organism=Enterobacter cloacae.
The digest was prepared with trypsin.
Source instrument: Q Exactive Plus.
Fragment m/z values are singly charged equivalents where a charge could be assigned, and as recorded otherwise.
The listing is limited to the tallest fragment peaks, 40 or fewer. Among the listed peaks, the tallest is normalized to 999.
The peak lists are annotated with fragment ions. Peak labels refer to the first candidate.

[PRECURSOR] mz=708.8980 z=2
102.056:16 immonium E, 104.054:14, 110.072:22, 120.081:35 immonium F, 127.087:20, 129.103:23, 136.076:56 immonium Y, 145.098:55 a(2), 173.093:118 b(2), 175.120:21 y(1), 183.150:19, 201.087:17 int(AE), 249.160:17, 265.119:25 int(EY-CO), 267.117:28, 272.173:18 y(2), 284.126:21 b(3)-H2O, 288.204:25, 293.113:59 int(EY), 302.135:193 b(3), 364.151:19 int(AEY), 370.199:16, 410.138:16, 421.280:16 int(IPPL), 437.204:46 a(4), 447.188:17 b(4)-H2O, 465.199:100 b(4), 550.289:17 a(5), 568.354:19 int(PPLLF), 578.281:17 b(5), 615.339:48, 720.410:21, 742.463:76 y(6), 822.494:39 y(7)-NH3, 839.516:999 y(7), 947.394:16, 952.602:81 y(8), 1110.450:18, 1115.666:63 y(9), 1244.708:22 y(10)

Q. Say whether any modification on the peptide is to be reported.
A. No, none to report.

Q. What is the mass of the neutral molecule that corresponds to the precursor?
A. The m/z less the proton mass (1.00728), all multiplied by 2, is 1415.781 Da.

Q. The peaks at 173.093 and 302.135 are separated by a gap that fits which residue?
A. The gap equals 129.042 and corresponds to glutamate (E), which has a residue mass of 129.043.

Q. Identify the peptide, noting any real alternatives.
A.
#1 TAEYIPPLLFPR (prob. 99%)

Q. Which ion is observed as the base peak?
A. At m/z 839.516 the ion is y(7), which denotes the last 7 residues (PPLLFPR), charge 1+.

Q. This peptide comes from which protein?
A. Protein FdhE homolog (fdhE, A0A377LQ54), residues 18 to 29.